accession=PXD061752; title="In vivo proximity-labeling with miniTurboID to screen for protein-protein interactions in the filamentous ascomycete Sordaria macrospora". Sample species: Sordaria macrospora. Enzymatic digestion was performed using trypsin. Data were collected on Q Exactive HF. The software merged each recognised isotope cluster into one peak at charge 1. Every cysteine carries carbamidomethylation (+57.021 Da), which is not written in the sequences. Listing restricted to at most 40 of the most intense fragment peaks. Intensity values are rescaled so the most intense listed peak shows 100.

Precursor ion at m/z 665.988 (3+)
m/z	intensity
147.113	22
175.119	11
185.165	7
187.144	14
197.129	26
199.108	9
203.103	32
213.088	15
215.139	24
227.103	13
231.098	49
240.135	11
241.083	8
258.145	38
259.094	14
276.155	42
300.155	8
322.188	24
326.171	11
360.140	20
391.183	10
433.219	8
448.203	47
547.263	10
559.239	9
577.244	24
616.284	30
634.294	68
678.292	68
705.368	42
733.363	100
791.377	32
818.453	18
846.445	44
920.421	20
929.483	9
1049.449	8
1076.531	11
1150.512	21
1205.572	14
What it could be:
- RFENSVITEEITEGDEK, probability 99%
Elemental formula: C84H134N22O34 | Protein match: Biotin carboxylase (SMACR_09567, A0A8S8ZG96) | Position in protein: 1693-1709 | Taxon: Sordaria macrospora | Measured neutral mass: 1994.942 Da
Ion assignments:
733.363 → b6
634.294 → b5
678.292 → y6
231.098 → TE internal
448.203 → y4
846.445 → b7
276.155 → y2
705.368 → a6
258.145 → y2-H2O
203.103 → TE-CO internal
791.377 → y7
616.284 → b5-H2O
197.129 → IT-H2O internal
577.244 → y5
215.139 → IT internal
147.113 → y1
1150.512 → y10
920.421 → y8
360.140 → TEE internal
818.453 → a7
213.088 → TE-H2O internal
1205.572 → b10
187.144 → IT-CO internal
259.094 → EE internal
1076.531 → b9
547.263 → b4
391.183 → y3
929.483 → b8-H2O
559.239 → y5-H2O
241.083 → EE-H2O internal
433.219 → b3